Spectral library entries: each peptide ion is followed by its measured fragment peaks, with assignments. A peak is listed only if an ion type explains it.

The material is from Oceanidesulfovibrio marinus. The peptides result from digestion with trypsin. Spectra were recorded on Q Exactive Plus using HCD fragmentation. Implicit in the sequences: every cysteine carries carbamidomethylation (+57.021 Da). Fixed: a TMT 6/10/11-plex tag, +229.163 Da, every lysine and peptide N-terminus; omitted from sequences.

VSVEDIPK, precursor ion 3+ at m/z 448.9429
102.055  5.69 immonium E
227.066  4.09 int ED-H2O
230.170  15.36 cleaved tag
237.167  60.99 y2^2
245.076  3.78 int ED
301.243  3.05 a1
329.238  6.50 b1
376.275  34.67 y1
398.259  1.26 b2-H2O
416.269  12.50 b2
473.328  100.00 y2
487.343  2.08 a3
497.327  1.66 b3-H2O
515.338  16.08 b3
644.380  10.25 b4
741.397  1.38 b5-H2O
759.407  81.20 b5
872.490  3.12 b6
How sure: 0.99

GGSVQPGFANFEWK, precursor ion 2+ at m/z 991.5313
120.081  1.99 immonium F
159.091  3.47 immonium W
230.170  50.41 cleaved tag
287.191  5.75 b1
344.212  5.59 b2
376.275  40.02 y1
403.249  4.91 a3
431.244  20.07 b3
487.228  1.47 int PGFAN
502.317  15.48 a4
512.300  2.55 b4-H2O
530.312  37.79 b4
562.354  37.61 y2
630.376  16.41 a5
658.371  100.00 b5
662.847  4.65 y9^2
691.396  11.07 y3
717.872  3.29 y10-H2O^2
755.422  1.47 b6
812.443  4.60 b7
838.465  8.15 y4
931.518  3.81 a8
952.509  9.15 y5
959.520  7.26 b8
982.526  14.41 precursor-H2O^2
983.019  30.01 precursor-NH3^2
1023.544  10.89 y6
1030.551  7.03 b9
1144.595  5.23 b10
1170.609  4.23 y7
1227.637  5.17 y8
1291.661  3.11 b11
1307.661  1.90 y9-NH3
1324.687  59.81 y9
1392.709  1.51 a12
1420.704  10.28 b12
1434.733  1.82 y10-H2O
1435.719  4.82 y10-NH3
1452.747  6.15 y10
1551.809  2.44 y11
1606.779  3.68 b13
1695.874  1.66 y13
How sure: 0.99

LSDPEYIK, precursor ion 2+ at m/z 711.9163
136.075  3.40 immonium Y
230.170  92.44 cleaved tag
315.258  6.90 a1
343.253  16.22 b1
376.275  33.68 y1
430.286  6.31 b2
489.358  8.03 y2
527.299  3.52 b3-H2O
545.312  100.00 b3
652.422  10.22 y3
702.913  5.87 precursor-H2O^2
771.405  4.72 b5
878.518  68.50 y5
934.461  4.46 b6
1047.545  3.43 b7
1080.580  6.09 y7
How sure: 0.99

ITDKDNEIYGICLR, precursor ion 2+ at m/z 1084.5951
175.119  46.09 y1
230.170  66.27 cleaved tag
288.202  9.44 y2
315.259  13.43 a1
343.253  48.72 b1
431.204  10.78 y3-NH3
444.302  7.12 b2
448.232  16.75 y3
473.290  7.58 int DK
559.328  63.45 b3
618.339  15.05 y5
781.402  15.70 y6
804.438  6.99 b10^2
805.432  93.09 y11^2
862.947  7.46 y12^2
894.484  21.36 y7
913.466  12.08 y13^2
1005.526  6.82 y8-H2O
1023.533  7.53 y8
1031.613  61.34 b5
1075.596  39.37 precursor-H2O^2
1076.083  100.00 precursor-NH3^2
1137.568  65.14 y9
1274.698  20.44 b7
1387.771  14.67 b8
1550.851  8.65 b9
1609.850  13.60 y11
1610.858  20.85 y11 isotope
1825.928  14.90 y13
How sure: 0.99

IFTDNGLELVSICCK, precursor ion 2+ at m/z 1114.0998
230.170  100.00 cleaved tag
315.259  36.65 a1
343.254  81.01 b1
376.275  30.32 y1
462.327  5.91 a2
490.323  36.67 b2
536.306  25.84 y2
563.376  2.75 a3
591.370  17.78 b3
696.337  62.74 y3
706.397  95.31 b4
803.414  3.59 b5-NH3
809.421  19.36 y4
820.441  19.57 b5
877.461  12.77 b6
896.453  82.90 y5
962.551  6.89 a7
990.547  21.26 b7
995.522  33.57 y6
1091.591  4.90 a8
1105.092  35.77 precursor-H2O^2
1105.589  63.62 precursor-NH3^2
1108.607  29.44 y7
1119.588  34.58 b8
1219.634  2.26 y8-H2O
1232.672  27.33 b9
1237.650  22.88 y8
1331.741  36.67 b10
1350.731  7.06 y9
1400.759  5.58 b11-H2O
1407.758  14.46 y10
1418.776  9.80 b11
1504.778  4.21 y11-NH3
1513.851  9.44 b12-H2O
1521.798  42.92 y11
1531.862  2.93 b12
1636.828  7.14 y12
1691.884  3.22 b13
1737.875  12.53 y13
1851.907  3.36 b14
1884.940  21.42 y14
How sure: 0.99